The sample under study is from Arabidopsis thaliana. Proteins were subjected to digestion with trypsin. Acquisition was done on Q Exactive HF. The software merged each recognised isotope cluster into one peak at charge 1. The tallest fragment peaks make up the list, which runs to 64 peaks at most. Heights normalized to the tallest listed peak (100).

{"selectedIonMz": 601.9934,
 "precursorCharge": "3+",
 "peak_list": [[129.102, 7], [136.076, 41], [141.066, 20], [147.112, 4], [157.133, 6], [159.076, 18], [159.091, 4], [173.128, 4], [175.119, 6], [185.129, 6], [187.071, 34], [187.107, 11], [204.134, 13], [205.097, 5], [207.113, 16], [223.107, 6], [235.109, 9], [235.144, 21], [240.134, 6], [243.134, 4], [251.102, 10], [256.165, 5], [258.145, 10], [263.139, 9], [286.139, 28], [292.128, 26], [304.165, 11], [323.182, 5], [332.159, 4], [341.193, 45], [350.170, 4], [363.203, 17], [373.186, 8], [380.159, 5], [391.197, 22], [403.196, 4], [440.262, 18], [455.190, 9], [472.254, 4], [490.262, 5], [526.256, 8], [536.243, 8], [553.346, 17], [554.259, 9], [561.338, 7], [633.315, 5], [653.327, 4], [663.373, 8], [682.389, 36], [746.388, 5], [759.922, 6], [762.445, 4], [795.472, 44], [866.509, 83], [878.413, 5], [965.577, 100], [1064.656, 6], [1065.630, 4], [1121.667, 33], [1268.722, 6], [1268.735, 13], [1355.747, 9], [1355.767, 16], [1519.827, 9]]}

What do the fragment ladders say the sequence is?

From precursor m/z 601.9934 and charge 3+, the neutral mass comes to 1802.958 Da.

y series, C-terminal end first, starting from the mass of water plus a proton (19.018):
y1 147.112: +128.094 = K
y2 204.134: +57.022 = G
y3 341.193: +137.059 = H
y4 440.262: +99.069 = V
y5 553.346: +113.084 = L/I
y6 682.389: +129.043 = E
y7 795.472: +113.083 = L/I
y8 866.509: +71.037 = A
y9 965.577: +99.068 = V
y10 1064.656: +99.079 = V
y11 1121.667: +57.011 = G
y12 1268.735: +147.068 = F
y13 1355.767: +87.032 = S
From the final y ion to the full peptide (MH+): 448.20 = an unassigned stretch

Beginning at a proton (1.007), read the b ions from the N-terminus:
b(n) 187.071: +186.064 = a gap that fits W, or A + D, or E + G (order open)
b(n) 286.139: +99.068 = V

Joining the ladders at b 286.139 and y 1355.767: 163.07 = Y

What the steps support is {186.064}VYSFGVVALELVHGK; they leave the rest open. L = Leu or Ile.

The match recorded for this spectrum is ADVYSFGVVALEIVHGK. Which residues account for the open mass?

186.064: AD, 186.064 by calculation
The peptide's calculated mass is 1802.957 Da.

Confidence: secure
Assigned peaks:
129.102	y1-18
136.076	Imm-Y
147.112	y1
157.133	internal AL-28
159.076	a2
185.129	internal AL
187.071	b2
187.107	y2-17
204.134	y2
205.097	internal FG
207.113	internal SF-28
223.107	internal YS-28
235.109	internal SF
235.144	internal VY-28
243.134	internal LE
251.102	internal YS
256.165	internal GVV
258.145	a3
263.139	internal VY
286.139	b3
292.128	internal SFG
304.165	internal FGV
323.182	y3-18
332.159	internal VYS-18
341.193	y3
350.170	internal VYS
391.197	internal SFGV
440.262	y4
455.190	internal YSFG
553.346	y5
561.338	y11^2+
682.389	y6
759.922	y14^2+
795.472	y7
866.509	y8
965.577	y9
1064.656	y10
1121.667	y11
1268.735	y12
1355.767	y13